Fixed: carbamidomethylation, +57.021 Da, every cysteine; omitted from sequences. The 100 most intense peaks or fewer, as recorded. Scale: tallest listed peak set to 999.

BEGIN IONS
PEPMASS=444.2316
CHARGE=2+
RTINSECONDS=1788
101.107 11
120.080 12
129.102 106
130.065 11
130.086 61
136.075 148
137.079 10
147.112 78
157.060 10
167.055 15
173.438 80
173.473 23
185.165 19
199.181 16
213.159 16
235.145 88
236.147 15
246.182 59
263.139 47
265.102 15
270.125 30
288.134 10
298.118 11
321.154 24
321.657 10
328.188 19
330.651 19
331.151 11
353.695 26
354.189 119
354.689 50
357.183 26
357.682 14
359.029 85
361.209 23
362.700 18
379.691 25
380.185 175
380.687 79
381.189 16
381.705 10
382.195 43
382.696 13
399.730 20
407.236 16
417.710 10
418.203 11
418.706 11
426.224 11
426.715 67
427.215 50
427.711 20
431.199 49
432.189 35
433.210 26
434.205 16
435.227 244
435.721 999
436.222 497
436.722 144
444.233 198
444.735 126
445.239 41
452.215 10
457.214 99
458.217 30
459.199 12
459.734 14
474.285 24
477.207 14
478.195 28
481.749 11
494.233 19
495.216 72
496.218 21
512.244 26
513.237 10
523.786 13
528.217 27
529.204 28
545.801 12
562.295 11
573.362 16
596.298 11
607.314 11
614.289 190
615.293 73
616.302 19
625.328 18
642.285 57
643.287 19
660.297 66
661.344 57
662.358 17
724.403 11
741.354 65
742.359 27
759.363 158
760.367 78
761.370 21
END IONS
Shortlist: {"YVLDLVK with a calcium ion in place of two protons (+37.947 Da) (unlocalised)": "90%"}
Protein match: 2-hydroxyglutaryl-CoA dehydratase D-component (hgdB, D5RC19)
Protein positions: 309-315
Protein's organism: Fusobacterium nucleatum
Neutral mass: 886.449 Da
Ions assigned: 101.107 [immonium K], 129.102 [y_1-H2O], 130.086 [y_1-NH3], 136.075 [immonium Y], 137.079 [immonium Y iso1], 147.112 [y_1], 235.145 [a_2], 236.147 [a_2 iso1], 246.182 [y_2], 263.139 [b_2], 353.695 [y_6-H2O++], 354.189 [y_6-NH3++], 354.689 [y_6-NH3++ iso1], 362.700 [y_6++], 435.227 [precursor-H2O++], 435.721 [precursor-NH3++], 436.222 [precursor-NH3++ iso1], 436.722 [precursor-NH3++ iso2], 444.233 [precursor++], 444.735 [precursor++ iso1], 445.239 [precursor++ iso2], 494.233 [y_4-H2O], 495.216 [y_4-NH3], 496.218 [y_4-NH3 iso1], 512.244 [y_4], 529.204 [b_4], 607.314 [y_5-H2O], 614.289 [a_5], 615.293 [a_5 iso1], 616.302 [a_5 iso2], 625.328 [y_5], 642.285 [b_5], 643.287 [b_5 iso1], 724.403 [y_6], 741.354 [b_6], 742.359 [b_6 iso1]

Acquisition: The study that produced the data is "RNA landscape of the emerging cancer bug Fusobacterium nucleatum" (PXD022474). In terms of species, the sample is from Fusobacterium nucleatum subsp. nucleatum ATCC 23726. Sample conditions: strain: ATCC 23726. Protease for the digest: trypsin. Precursors were fragmented using HCD; instrument: Orbitrap Fusion.